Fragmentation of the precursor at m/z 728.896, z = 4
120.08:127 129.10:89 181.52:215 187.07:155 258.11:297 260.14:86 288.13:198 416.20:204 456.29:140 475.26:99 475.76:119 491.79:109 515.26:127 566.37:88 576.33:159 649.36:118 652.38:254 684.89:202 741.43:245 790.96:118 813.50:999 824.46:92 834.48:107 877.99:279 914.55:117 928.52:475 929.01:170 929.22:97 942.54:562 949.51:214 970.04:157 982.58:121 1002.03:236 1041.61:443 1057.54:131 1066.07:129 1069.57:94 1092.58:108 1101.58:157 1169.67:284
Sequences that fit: {"GEAIALGVAQM(+15.99)TSSVIATVDHGVVSTVKR": "99%"}
Formula: C124H214N36O42S
Theoretical neutral mass: 2911.5437 Da
Intensity explained: 40%
Bonds covered: 14 of 28
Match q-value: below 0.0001
Observed mass: 2911.555 Da
Order taken from the database: G1-E2, I4-A5, L6-V8, T18-D20, H21-R29
Ions assigned: 982.58 [y9], 491.79 [y9++], 649.36 [y12++], 684.89 [y13++], 741.43 [y14++], 790.96 [y15++], 834.48 [y16++], 877.99 [y17++], 928.52 [y18++], 1002.03 [y19++], 1066.07 [y20++], 1101.58 [y21++], 824.46 [y24+++], 187.07 [b2], 258.11 [b3], 1057.54 [b11], 970.04 [y19-CH4SO++], 1092.58 [y21-H2O++]
Likely also present: TWQVEPFIPALR/2 at m/z 728.90, with 288.13 [b2], 416.20 [b3], 456.29 [y4], 515.26 [b4], 813.50 [y7], 942.54 [y8], 1041.61 [y9], 1169.67 [y10]

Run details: The biological material was derived from Toxoplasma gondii ME49. Recorded for this sample: strain: ME49; extract: in-gel tryptic digest. Protease used: trypsin. The data come from Orbitrap Eclipse.